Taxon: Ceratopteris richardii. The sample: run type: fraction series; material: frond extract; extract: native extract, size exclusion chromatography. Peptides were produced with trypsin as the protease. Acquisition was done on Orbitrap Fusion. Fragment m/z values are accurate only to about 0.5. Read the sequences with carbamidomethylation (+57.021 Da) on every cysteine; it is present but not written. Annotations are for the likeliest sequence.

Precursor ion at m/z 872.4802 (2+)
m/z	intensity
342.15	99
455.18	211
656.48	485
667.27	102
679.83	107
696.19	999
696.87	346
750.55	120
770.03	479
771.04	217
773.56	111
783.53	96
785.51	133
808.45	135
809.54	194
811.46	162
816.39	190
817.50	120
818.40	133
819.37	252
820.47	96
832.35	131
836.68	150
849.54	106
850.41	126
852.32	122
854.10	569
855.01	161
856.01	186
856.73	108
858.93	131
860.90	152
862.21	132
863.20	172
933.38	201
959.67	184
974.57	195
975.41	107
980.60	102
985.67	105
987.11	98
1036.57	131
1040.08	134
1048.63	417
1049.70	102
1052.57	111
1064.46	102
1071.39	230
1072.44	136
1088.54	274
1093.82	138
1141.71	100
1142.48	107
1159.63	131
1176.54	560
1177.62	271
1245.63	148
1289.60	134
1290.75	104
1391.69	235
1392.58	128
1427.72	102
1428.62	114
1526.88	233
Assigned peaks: 656.48 -> y6, 819.37 -> y7 +Y, 933.38 -> y8 +N, 1048.63 -> y9 +D, 1176.54 -> y10 +Q, 1289.60 -> y11 +L, 342.15 -> b3 +ILD, 455.18 -> b4 +L, 696.19 -> b6 +LQ, 811.46 -> b7 +D, 1088.54 -> b9 +NY, 1427.72 -> b12 +PEL, 1526.88 -> b13 +V, 1159.63 -> y10-NH3, 820.47 -> y7 isotope, 1049.70 -> y9 isotope, 1177.62 -> y10 isotope, 1290.75 -> y11 isotope, 1428.62 -> b12 isotope
Assignment: ILDLLQDNYPELVAK (99%)
Modifications: none; Calculated mass: 1742.9455 Da; Precursor mass error: +0.2 ppm; Share of listed intensity explained: 41%; Backbone bonds with an ion: 9 of 14; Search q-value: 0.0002; From protein: Uncharacterized protein (KP509_37G040600, A0A8T2Q7U5); Residues: 400-414; Protein's organism: Ceratopteris richardii